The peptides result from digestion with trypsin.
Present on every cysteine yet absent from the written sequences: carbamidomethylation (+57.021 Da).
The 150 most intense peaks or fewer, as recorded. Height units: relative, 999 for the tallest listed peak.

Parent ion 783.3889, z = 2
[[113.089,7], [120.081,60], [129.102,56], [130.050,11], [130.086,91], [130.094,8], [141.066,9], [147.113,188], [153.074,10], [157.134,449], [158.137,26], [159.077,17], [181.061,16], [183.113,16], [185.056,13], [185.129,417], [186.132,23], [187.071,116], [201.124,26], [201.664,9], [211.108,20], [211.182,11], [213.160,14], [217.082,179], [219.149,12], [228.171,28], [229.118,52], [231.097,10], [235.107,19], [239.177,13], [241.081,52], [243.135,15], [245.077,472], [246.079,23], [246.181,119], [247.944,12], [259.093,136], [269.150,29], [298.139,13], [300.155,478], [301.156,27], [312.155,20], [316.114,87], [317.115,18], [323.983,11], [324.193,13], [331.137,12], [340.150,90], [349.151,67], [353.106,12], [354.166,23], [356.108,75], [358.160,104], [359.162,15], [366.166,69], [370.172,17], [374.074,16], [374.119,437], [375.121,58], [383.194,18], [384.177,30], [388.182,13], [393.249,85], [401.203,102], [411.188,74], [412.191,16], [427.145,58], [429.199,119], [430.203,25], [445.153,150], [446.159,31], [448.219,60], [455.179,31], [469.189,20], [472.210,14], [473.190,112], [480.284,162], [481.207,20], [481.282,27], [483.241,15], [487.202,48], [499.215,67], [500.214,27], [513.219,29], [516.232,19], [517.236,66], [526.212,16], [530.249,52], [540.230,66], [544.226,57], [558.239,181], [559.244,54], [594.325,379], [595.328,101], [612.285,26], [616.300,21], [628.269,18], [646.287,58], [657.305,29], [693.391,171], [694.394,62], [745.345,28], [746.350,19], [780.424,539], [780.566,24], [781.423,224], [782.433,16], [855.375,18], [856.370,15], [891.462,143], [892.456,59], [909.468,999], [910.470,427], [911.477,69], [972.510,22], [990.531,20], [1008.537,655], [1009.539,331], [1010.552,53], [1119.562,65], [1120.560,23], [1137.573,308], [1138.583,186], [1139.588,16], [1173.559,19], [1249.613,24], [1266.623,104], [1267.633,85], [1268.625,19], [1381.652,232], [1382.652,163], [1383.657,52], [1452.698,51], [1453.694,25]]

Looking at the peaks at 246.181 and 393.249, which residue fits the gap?
Gap of 147.068 observed, consistent with residue mass 147.068 for phenylalanine (F).

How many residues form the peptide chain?
Peptide length = 14 residues.

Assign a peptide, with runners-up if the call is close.
LADEEVESVNSFVK, probability 99%

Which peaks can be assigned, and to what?
m/z 909.468: y8+
m/z 1008.537: y9+
m/z 780.424: y7+
m/z 300.155: b3+
m/z 245.077: internal DE
m/z 157.134: a2+
m/z 374.119: internal DEE
m/z 910.470: y8+ iso1
m/z 185.129: b2+
m/z 594.325: y5+
m/z 1009.539: y9+ iso1
m/z 1137.573: y10+
m/z 1381.652: y12+
m/z 781.423: y7+ iso1
m/z 147.113: y1+
m/z 1138.583: y10+ iso1
m/z 558.239: b5+
m/z 217.082: internal ES
m/z 693.391: y6+
m/z 1382.652: y12+ iso1
m/z 480.284: y4+
m/z 891.462: y8-H2O+
m/z 259.093: internal EE
m/z 429.199: b4+
m/z 246.181: y2+
m/z 187.071: internal AD
m/z 473.190: internal DEEV
m/z 1266.623: y11+
m/z 358.160: internal EEV
m/z 401.203: a4+
m/z 595.328: y5+ iso1
m/z 130.086: y1-NH3+
m/z 340.150: internal EEV-H2O
m/z 316.114: internal ADE
m/z 1267.633: y11+ iso1
m/z 393.249: y3+
m/z 356.108: internal DEE-H2O
m/z 411.188: b4-H2O+
m/z 911.477: y8+ iso2
m/z 349.151: internal NSF
m/z 540.230: b5-H2O+
m/z 1119.562: y10-H2O+
m/z 694.394: y6+ iso1
m/z 448.219: internal VNSF
m/z 120.081: Imm-F
m/z 375.121: internal DEE iso1
m/z 129.102: y1-H2O+
m/z 559.244: b5+ iso1
m/z 530.249: a5+
m/z 1383.657: y12+ iso2
m/z 241.081: internal EE-H2O
m/z 229.118: internal EV
m/z 1452.698: y13+
m/z 487.202: internal EEVE
m/z 657.305: b6+
m/z 228.171: y2-H2O+
m/z 301.156: b3+ iso1
m/z 481.282: y4+ iso1
m/z 201.124: internal EV-CO
m/z 158.137: a2+ iso1
m/z 430.203: b4+ iso1
m/z 1453.694: y13+ iso1
m/z 246.079: internal DE iso1
m/z 186.132: b2+ iso1
m/z 1120.560: y10-H2O+ iso1
m/z 211.108: internal EV-H2O
m/z 990.531: y9-H2O+
m/z 235.107: internal SF
m/z 855.375: b8-H2O+
m/z 317.115: internal ADE iso1
m/z 159.077: internal AD-CO
m/z 412.191: b4-H2O+ iso1
m/z 782.433: y7+ iso2
m/z 1139.588: y10+ iso2
m/z 359.162: internal EEV iso1
m/z 388.182: internal SVNS
m/z 231.097: internal EE-CO

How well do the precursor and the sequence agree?
m/z (calc) = 783.3883; error = +0.8 ppm.

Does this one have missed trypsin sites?
No missed sites.

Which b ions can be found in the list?
b2, b3, b4, b5 and b6.

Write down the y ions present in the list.
y1, y2, y3, y4, y5, y6, y7, y8, y9, y10, y11, y12 and y13.